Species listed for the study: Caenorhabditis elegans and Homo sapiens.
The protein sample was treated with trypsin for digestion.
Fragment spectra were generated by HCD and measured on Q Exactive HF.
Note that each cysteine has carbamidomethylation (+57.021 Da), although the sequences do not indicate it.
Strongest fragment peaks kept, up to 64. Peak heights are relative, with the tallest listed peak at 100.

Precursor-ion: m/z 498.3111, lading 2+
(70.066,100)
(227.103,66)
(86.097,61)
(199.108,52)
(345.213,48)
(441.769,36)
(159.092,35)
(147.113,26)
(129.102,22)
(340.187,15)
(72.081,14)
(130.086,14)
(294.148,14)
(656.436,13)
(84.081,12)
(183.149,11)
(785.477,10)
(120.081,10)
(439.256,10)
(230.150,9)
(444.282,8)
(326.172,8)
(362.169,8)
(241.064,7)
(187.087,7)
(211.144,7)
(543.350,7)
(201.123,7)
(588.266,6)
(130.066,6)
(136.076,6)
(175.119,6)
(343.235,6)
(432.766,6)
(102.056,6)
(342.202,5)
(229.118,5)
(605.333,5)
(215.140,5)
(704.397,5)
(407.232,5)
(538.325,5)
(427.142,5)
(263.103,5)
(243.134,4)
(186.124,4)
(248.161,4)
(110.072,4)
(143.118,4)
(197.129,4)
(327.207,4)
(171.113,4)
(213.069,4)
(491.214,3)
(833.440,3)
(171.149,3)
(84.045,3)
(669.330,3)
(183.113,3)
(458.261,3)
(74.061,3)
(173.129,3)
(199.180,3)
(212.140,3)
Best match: LPEIVVPTK [confident, 99%]
Chemical formula: C47H82N10O13; Calculated monoisotopic mass: 994.6063 Da; Precursor mass error: +1.4 ppm; Intensity explained: 74%; Bond coverage: 8 of 8; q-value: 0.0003; Precursor neutral mass: 994.608 Da; Order not shown by the fragments: none
Peak identities: imm P = 70.066 | imm V = 72.081 | imm T = 74.061 | imm E-H2O = 84.045 | imm K-NH3 = 84.081 | imm L/I = 86.097 | imm E = 102.056 | y1-H2O = 129.102 | y1-NH3 = 130.086 | y1 = 147.113 | internal PT-CO = 171.113 | a2 = 183.149 | internal VP = 197.129 | internal PT = 199.108 | b2 = 211.144 | internal EI-CO = 215.140 | internal PE = 227.103 | y2-H2O = 230.150 | internal EI = 243.134 | y2 = 248.161 | b3 = 340.187 | internal EIV = 342.202 | y3 = 345.213 | y8-H2O²⁺ = 432.766 | internal PEIV = 439.256 | y8²⁺ = 441.769 | y4 = 444.282 | internal PEIVV = 538.325 | y5 = 543.350 | y6 = 656.436 | y7 = 785.477